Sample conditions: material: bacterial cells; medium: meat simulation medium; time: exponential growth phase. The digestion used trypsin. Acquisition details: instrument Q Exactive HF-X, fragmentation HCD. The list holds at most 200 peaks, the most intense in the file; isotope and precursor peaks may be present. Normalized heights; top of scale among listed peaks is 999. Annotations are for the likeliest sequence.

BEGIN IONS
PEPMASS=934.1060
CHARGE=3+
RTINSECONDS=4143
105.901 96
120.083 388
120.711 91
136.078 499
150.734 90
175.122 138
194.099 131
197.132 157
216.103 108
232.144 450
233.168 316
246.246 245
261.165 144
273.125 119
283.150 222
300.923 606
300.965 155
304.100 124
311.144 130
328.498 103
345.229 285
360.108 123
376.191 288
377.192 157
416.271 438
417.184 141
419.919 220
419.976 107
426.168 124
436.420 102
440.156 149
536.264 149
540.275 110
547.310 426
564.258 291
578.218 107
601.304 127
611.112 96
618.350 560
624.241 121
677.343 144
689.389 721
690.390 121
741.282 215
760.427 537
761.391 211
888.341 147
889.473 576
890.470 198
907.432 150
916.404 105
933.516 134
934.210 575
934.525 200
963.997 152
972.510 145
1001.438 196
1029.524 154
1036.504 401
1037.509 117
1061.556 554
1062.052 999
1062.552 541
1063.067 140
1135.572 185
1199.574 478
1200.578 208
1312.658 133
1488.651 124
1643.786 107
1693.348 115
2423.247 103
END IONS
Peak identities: 175.122 [y1 +R], 232.144 [y2 +G], 345.229 [y3 +L], 416.271 [y4 +A], 547.310 [y5 +M], 618.350 [y6 +A], 689.389 [y7 +A], 760.427 [y8 +A], 889.473 [y9 +E], 1036.504 [y10 +M[+15.9949]], 1199.574 [y11 +Y], 1312.658 [y12 +L], 311.144 [b2 +YF], 426.168 [b3 +D], 741.282 [b6 +EDA], 1001.438 [b8 +FL], 1488.651 [b13], 972.510 [y10-CH4SO], 1135.572 [y11-CH4SO], 283.150 [a2], 216.103 [internal SQ], 233.168 [internal FL-CO], 261.165 [internal FL], 273.125 [internal QSG], 360.108 [internal DED], 440.156 [internal YM[+15.9949]E], 120.083 [Imm-F], 136.078 [Imm-Y], 690.390 [y7 M+1], 890.470 [y9 M+1], 1037.509 [y10 M+1], 1200.578 [y11 M+1]
Proposed peptide: YFDEDAFLSQSGQLYM[+15.9949]EAAAMALGR (prob. 99%)
Modifications: oxidation on M16